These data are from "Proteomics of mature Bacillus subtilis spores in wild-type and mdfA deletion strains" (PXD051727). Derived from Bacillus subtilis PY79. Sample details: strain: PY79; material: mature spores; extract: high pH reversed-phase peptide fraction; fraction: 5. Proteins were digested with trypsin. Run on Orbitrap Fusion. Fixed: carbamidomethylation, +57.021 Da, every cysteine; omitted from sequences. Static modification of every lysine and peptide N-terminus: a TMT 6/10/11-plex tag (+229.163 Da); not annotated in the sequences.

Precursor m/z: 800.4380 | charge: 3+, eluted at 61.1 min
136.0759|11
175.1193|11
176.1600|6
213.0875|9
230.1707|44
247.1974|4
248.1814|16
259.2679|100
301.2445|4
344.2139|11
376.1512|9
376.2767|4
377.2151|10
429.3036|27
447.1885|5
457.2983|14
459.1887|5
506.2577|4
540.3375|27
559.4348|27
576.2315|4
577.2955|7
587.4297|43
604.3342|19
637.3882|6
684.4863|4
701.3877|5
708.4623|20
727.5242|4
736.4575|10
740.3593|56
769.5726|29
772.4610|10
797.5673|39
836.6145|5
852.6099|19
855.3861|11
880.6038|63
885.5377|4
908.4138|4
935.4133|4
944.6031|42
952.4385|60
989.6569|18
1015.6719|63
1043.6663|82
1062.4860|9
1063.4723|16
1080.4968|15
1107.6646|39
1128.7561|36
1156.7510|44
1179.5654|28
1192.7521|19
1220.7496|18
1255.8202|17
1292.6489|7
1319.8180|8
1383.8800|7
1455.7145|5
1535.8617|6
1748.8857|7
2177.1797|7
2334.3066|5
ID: KPLM[Oxidation]YIVQPDYAETTR (confidence 99%)
PTMs: oxidation on M4; Elemental formula: C103[13C]8H177N23[15N]2O31S; Calculated monoisotopic mass: 2398.2972 Da; Error: -2.1 ppm; Explained intensity: 63%; Organism: Bacillus subtilis; Neutral mass: 2398.292 Da; Order taken from the database: none
Labelled peaks:
* 136.0759 = Imm-Y
* 175.1193 = y1
* 230.1707 = tag ion
* 376.1512 = internal PDY
* 377.2151 = y3
* 447.1885 = internal PDYA
* 506.2577 = y4
* 559.4348 = a1
* 576.2315 = internal PDYAE
* 577.2955 = y5
* 587.4297 = b1
* 684.4863 = b2
* 740.3593 = y6
* 769.5726 = a3
* 797.5673 = b3
* 855.3861 = y7
* 880.6038 = b4-CH4SO
* 935.4133 = y8-NH3
* 944.6031 = b4
* 952.4385 = y8
* 1043.6663 = b5-CH4SO
* 1062.4860 = y9-H2O
* 1063.4723 = y9-NH3
* 1080.4968 = y9
* 1107.6646 = b5
* 1156.7510 = b6-CH4SO
* 1179.5654 = y10
* 1192.7521 = a6
* 1220.7496 = b6
* 1255.8202 = b7-CH4SO
* 1292.6489 = y11
* 1319.8180 = b7
* 1383.8800 = b8-CH4SO
* 1455.7145 = y12
* 1748.8857 = y15-CH4SO